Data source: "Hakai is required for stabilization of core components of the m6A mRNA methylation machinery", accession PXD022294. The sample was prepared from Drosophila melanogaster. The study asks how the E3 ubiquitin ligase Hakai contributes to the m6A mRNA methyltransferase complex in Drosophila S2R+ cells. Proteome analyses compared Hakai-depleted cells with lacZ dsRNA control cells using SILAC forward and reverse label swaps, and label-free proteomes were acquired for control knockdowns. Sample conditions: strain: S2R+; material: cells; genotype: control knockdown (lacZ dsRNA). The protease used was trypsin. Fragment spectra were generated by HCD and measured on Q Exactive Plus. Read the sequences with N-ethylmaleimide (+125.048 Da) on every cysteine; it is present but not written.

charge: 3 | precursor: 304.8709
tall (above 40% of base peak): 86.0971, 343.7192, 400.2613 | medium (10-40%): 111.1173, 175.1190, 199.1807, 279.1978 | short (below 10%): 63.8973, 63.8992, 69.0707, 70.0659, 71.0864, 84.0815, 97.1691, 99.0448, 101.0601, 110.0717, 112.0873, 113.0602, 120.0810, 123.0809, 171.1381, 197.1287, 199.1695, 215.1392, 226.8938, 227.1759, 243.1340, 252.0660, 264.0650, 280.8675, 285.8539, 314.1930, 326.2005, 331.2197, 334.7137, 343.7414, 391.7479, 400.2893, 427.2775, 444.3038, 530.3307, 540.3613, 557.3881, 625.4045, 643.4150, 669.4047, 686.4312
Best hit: LLELIRR
Match probability: 0.90
Mods: none
Chemical formula: C41H77N13O10
Theoretical neutral mass: 911.5916 Da
Precursor mass error: -0.8 ppm
Cleavages seen: 6 of 6
Precursor neutral mass: 911.591 Da
Peaks accounted for: imm(L/I) = 86.0971, y6++ = 400.2613, y5++ = 343.7192, y4++ = 279.1978, a2 = 199.1807, y1 = 175.1190, y5-H2O++ = 334.7137, internal-LE-CO = 215.1392, internal-LE = 243.1340, imm(R-NH3) = 112.0873, y4-NH3 = 540.3613, y2-NH3 = 314.1930, y3-NH3 = 427.2775, y4 = 557.3881, y3 = 444.3038, y5-NH3 = 669.4047, y6-NH3++ = 391.7479, b2 = 227.1759, y5 = 686.4312, y2 = 331.2197